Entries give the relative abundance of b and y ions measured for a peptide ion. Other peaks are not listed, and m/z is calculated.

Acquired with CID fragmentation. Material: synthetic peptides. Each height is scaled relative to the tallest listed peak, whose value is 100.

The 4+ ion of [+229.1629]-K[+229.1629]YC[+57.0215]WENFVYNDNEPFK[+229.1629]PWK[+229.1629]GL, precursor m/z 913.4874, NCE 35
375.749 2 b2²⁺
445.285 2 y7³⁺
455.765 9 b3²⁺
477.636 1 y8³⁺
520.650 2 y9³⁺
546.381 8 y3
548.804 6 b4²⁺
558.664 4 y10³⁺
587.428 12 b1
593.889 12 y6²⁺
597.006 2 y11³⁺
613.326 34 b5²⁺
635.021 9 y12³⁺
667.423 6 y7²⁺
670.347 76 b6²⁺
689.375 2 y13³⁺
715.950 62 y8²⁺
722.398 10 y14³⁺
732.461 11 y4
743.881 100 b7²⁺
750.491 11 b2
771.421 22 y15³⁺
780.471 22 y9²⁺
793.416 74 b8²⁺
809.435 8 y16³⁺
829.513 73 y5
837.493 48 y10²⁺
852.449 5 y17³⁺
874.947 27 b9²⁺
895.006 18 y11²⁺
931.969 16 b10²⁺
941.479 19 b16³⁺
952.028 25 y12²⁺
973.830 1 b17³⁺
989.482 40 b11²⁺
1022.174 2 y20³⁺
1033.559 58 y13²⁺
1035.856 5 b18³⁺
1046.504 15 b12²⁺
1083.093 29 y14²⁺
1096.601 11 b4
1111.025 19 b13²⁺
1154.942 9 b19³⁺
1156.628 18 y15²⁺
1159.551 14 b14²⁺
1173.949 5 b20³⁺
1186.771 5 y6
1213.649 11 y16²⁺
1225.644 11 b5
1233.085 5 b15²⁺
1278.170 2 y17²⁺
1333.840 4 y7
1339.687 5 b6
1411.714 4 b16²⁺
1430.892 8 y8
1486.755 4 b7
1585.824 5 b8
1748.887 1 b9

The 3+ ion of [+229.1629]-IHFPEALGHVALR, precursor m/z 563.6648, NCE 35
175.119 4 y1
240.660 3 b2²⁺
288.203 4 y2
298.187 37 y5²⁺
314.194 9 b3²⁺
326.698 16 y6²⁺
343.254 11 b1
359.240 22 y3
362.721 5 b4²⁺
383.240 10 y7²⁺
418.759 21 y8²⁺
427.242 43 b5²⁺
458.309 31 y4
462.761 100 b6²⁺
480.313 56 b2
483.280 3 y9²⁺
519.303 28 b7²⁺
531.806 98 y10²⁺
547.813 25 b8²⁺
595.367 31 y5
605.341 26 y11²⁺
616.343 29 b9²⁺
627.382 98 b3
652.389 96 y6
665.877 2 b10²⁺
673.870 10 y12²⁺
701.396 17 b11²⁺
757.938 9 b12²⁺
765.473 33 y7
836.510 26 y8
853.477 10 b5
924.514 8 b6
965.553 7 y9
1037.598 6 b7
1062.605 12 y10
1094.620 10 b8

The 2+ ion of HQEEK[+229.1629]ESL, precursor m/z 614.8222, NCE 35
219.134 1 y2
266.125 30 b2
353.221 4 y4²⁺
395.167 12 b3
417.742 2 y5²⁺
441.238 22 b5²⁺
482.263 6 y6²⁺
505.759 83 b6²⁺
524.210 32 b4
546.293 38 y7²⁺
549.275 60 b7²⁺
705.434 26 y4
834.477 30 y5
881.468 1 b5
963.520 100 y6
1010.510 3 b6
1091.578 28 y7

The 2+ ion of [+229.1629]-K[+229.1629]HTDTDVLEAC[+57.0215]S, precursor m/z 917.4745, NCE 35
466.160 2 y4
579.244 60 y5
587.428 13 b1
628.356 35 b7²⁺
678.313 2 y6
684.898 40 b8²⁺
724.487 4 b2
749.419 100 b9²⁺
784.938 52 b10²⁺
793.340 17 y7
825.535 2 b3
864.953 52 b11²⁺
894.387 4 y8
940.562 19 b4
1041.609 2 b5
1156.636 13 b6
1247.521 4 y11
1255.705 8 b7
1368.789 6 b8
1497.831 2 b9
1568.868 2 b10

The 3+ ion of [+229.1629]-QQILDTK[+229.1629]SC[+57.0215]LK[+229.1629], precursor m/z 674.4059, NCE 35
358.229 7 b1
376.276 5 y1
486.287 8 b2
489.360 4 y2
547.344 3 y5²⁺
597.868 100 y6²⁺
599.371 20 b3
643.398 9 b7²⁺
649.390 3 y3
655.381 7 y7²⁺
686.914 2 b8²⁺
711.923 5 y8²⁺
712.456 10 b4
736.422 8 y4
766.929 4 b9²⁺
768.465 6 y9²⁺
823.471 12 b10²⁺
827.482 45 b5
832.495 15 y10²⁺
928.530 1 b6
1194.728 1 y6

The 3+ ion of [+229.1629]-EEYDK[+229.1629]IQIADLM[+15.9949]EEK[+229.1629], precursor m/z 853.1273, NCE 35
359.213 1 b1
376.276 8 y1
505.318 3 y2
562.305 2 b5²⁺
618.847 2 b6²⁺
634.361 3 y3
682.877 8 b7²⁺
717.889 4 y10²⁺
739.419 9 b8²⁺
766.346 9 b4
774.937 6 b9²⁺
781.396 3 y4
832.451 100 b10²⁺
888.993 4 b11²⁺
894.480 6 y5
896.518 6 y11²⁺
954.032 1 y12²⁺
962.511 2 b12²⁺
1009.507 1 y6
1027.032 3 b13²⁺
1035.563 3 y13²⁺
1080.544 2 y7
1091.553 4 b14²⁺
1100.085 3 y14²⁺
1193.629 3 y8
1548.867 4 b9

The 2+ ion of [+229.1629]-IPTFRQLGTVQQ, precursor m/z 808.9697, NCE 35
343.254 43 b1
374.203 1 y3
486.795 2 b6²⁺
541.355 2 b3
543.337 2 b7²⁺
571.848 2 b8²⁺
622.372 9 b9²⁺
637.846 2 y11²⁺
645.357 2 y6
671.906 13 b10²⁺
688.423 2 b4
735.935 89 b11²⁺
773.415 2 y7
844.524 2 b5
929.516 2 y8
972.583 2 b6
1076.585 2 y9
1085.667 5 b7
1142.688 2 b8
1243.736 3 b9
1274.685 100 y11
1342.804 6 b10
1470.863 2 b11

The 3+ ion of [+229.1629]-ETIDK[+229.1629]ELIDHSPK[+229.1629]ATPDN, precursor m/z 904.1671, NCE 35
345.140 2 y3
359.213 5 b1
446.188 1 y4
517.225 2 y5
523.318 2 b5²⁺
529.788 4 y8²⁺
573.345 7 b3
587.840 11 b6²⁺
598.317 4 y9²⁺
644.382 16 b7²⁺
655.831 1 y10²⁺
688.371 22 b4
700.924 21 b8²⁺
712.373 11 y11²⁺
758.437 100 b9²⁺
768.915 7 y12²⁺
826.967 21 b10²⁺
833.436 9 y13²⁺
870.483 49 b11²⁺
874.483 20 y6
919.009 2 b12²⁺
971.536 38 y7
1012.065 16 y14²⁺
1045.629 1 b5
1058.568 9 y8
1069.578 6 y15²⁺
1097.638 8 b13²⁺
1126.120 7 y16²⁺
1133.156 2 b14²⁺
1174.672 17 b6
1176.644 9 y17²⁺
1183.680 5 b15²⁺
1195.627 12 y9
1232.207 6 b16²⁺
1289.720 4 b17²⁺
1310.654 5 y10
1400.840 2 b8
1515.867 5 b9
1739.958 2 b11

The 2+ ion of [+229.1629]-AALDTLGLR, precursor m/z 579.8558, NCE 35
175.119 3 y1
301.207 6 b1
345.224 2 y3
372.244 6 b2
458.309 2 y4
485.328 6 b3
559.356 100 y5
600.355 86 b4
674.383 5 y6
701.403 7 b5
787.467 5 y7
814.487 8 b6
858.504 10 y8
871.509 14 b7
984.593 9 b8

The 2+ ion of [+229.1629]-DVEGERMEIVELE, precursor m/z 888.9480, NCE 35
345.197 7 b1
444.266 3 b2
458.240 3 b6²⁺
523.761 1 b7²⁺
573.308 7 b3
574.287 5 y9²⁺
588.282 16 b8²⁺
630.330 4 b4
644.824 9 b9²⁺
694.358 19 b10²⁺
731.382 2 y6
759.372 100 b5
815.421 25 b12²⁺
862.423 1 y7
915.473 1 b6
1018.524 6 y8
1046.514 1 b7
1147.566 1 y9
1175.556 3 b8
1204.588 9 y10
1288.641 3 b9
1333.630 3 y11
1387.709 4 b10
1432.699 6 y12
1516.751 3 b11

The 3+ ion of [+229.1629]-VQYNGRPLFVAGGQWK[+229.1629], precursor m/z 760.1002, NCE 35
329.239 17 b1
376.276 40 y1
402.732 2 y5²⁺
457.297 21 b2
474.267 31 b6²⁺
487.785 7 y7²⁺
522.793 2 b7²⁺
561.319 10 y8²⁺
562.355 29 y2
579.335 5 b8²⁺
617.861 10 y9²⁺
620.361 26 b3
652.869 17 b9²⁺
666.387 5 y10²⁺
690.414 14 y3
702.404 29 b10²⁺
734.403 26 b4
737.922 29 b11²⁺
744.438 21 y11²⁺
747.435 19 y4
766.433 2 b12²⁺
772.949 7 y12²⁺
791.425 10 b5
794.943 12 b13²⁺
804.457 33 y5
829.970 7 y13²⁺
858.973 31 b14²⁺
875.494 33 y6
911.502 31 y14²⁺
947.526 7 b6
952.012 26 b15²⁺
974.562 21 y7
975.531 100 y15²⁺
1044.579 5 b7
1121.630 7 y8
1304.731 2 b9
1331.767 17 y10

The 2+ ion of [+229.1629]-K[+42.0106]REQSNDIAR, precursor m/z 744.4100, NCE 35
246.156 2 y2
359.240 78 y3
400.276 6 b1
402.204 1 y7²⁺
474.267 4 y4
507.780 4 b6²⁺
544.776 2 y9²⁺
556.377 28 b2
565.294 68 b7²⁺
588.310 5 y5
621.836 17 b8²⁺
657.354 38 b9²⁺
675.342 4 y6
685.419 16 b3
803.401 11 y7
813.478 5 b4
900.510 3 b5
932.443 12 y8
1014.553 7 b6
1088.544 2 y9
1129.580 100 b7
1242.664 8 b8
1313.701 27 b9

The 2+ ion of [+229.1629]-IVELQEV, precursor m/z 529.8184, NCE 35
247.129 23 y2
343.254 23 b1
375.187 9 y3
442.323 9 b2
488.271 6 y4
571.365 26 b3
617.314 6 y5
684.449 40 b4
812.508 100 b5
941.551 17 b6